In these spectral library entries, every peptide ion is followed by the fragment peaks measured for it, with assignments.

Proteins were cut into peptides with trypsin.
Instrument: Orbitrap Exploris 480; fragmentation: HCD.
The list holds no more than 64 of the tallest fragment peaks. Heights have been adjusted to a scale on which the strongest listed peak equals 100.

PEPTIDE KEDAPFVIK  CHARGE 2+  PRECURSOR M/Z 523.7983
102.05	9	immonium E
104.05	8	?
110.07	19	?
120.08	72	immonium F
129.10	100	y(1)-H2O
130.09	24	y(1)-NH3
131.08	8	?
136.08	24	?
147.11	50	y(1)
155.12	10	?
159.08	9	?
166.09	7	?
169.13	11	?
173.13	13	?
175.12	23	?
180.10	56	?
183.11	7	?
187.14	11	?
197.13	15	?
199.18	15	?
201.12	21	?
203.12	10	?
219.15	36	?
229.12	11	?
240.13	10	b(2)-H2O
260.20	16	y(2)
261.13	8	?
285.13	7	?
376.15	10	?
378.15	7	?
449.76	15	?
491.24	18	?
515.29	19	precursor-NH3(2+)
555.23	20	?
557.23	22	?
603.38	11	?
668.32	13	?
670.32	19	b(6)-H2O
671.31	8	b(6)-NH3
674.42	9	y(6)
688.32	12	?
732.39	8	?
760.34	8	?
763.40	10	?
770.37	7	b(7)-NH3
775.37	14	?
776.35	7	?
783.34	22	?
784.35	29	?
785.35	60	?
787.40	23	b(7)
789.45	21	y(7)
799.44	63	?
817.47	8	?
818.43	8	?
819.43	14	?
833.43	25	?
845.44	16	?
868.39	9	?
898.52	17	?
900.49	12	b(8)
918.49	27	y(8)
932.49	32	?
933.47	19	?
Estimated probability: 99%

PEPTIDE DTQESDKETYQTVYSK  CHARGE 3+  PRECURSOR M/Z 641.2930
101.07	58	immonium Q
120.08	36	?
129.10	98	y(1)-H2O
130.09	14	y(1)-NH3
136.08	100	immonium Y
144.07	46	?
147.11	30	y(1)
166.09	16	?
175.12	21	?
189.09	70	a(2)
199.07	40	b(2)-H2O
212.10	18	?
217.08	40	b(2)
227.10	18	?
233.16	49	?
234.14	41	y(2)
261.16	26	?
304.16	21	?
327.13	20	b(3)-H2O
397.21	52	y(3)
471.25	16	?
496.28	21	y(4)
505.24	17	?
510.24	15	?
510.75	29	?
563.26	22	?
583.78	17	?
584.28	78	?
597.33	50	y(5)
608.82	14	?
609.32	28	?
610.30	15	?
623.82	15	y(10)(2+)
624.31	16	?
632.32	32	?
632.81	20	?
633.34	21	?
704.37	17	?
705.38	19	?
708.36	24	y(6)-NH3
724.85	34	y(12)(2+)
725.37	59	?
726.38	17	?
775.42	16	?
776.42	20	?
780.36	26	y(13)-H2O(2+)
789.37	43	y(13)(2+)
836.38	17	?
844.40	17	y(14)-H2O(2+)
844.89	46	y(14)-NH3(2+)
853.40	23	y(14)(2+)
888.45	25	y(7)
890.44	26	?
891.44	31	?
940.49	47	?
941.49	57	?
989.49	25	y(8)
1016.41	15	b(9)-H2O
1019.48	30	?
1020.48	63	?
1034.46	21	?
1035.51	14	?
1118.53	18	y(9)
1167.55	16	?
Estimated probability: 99%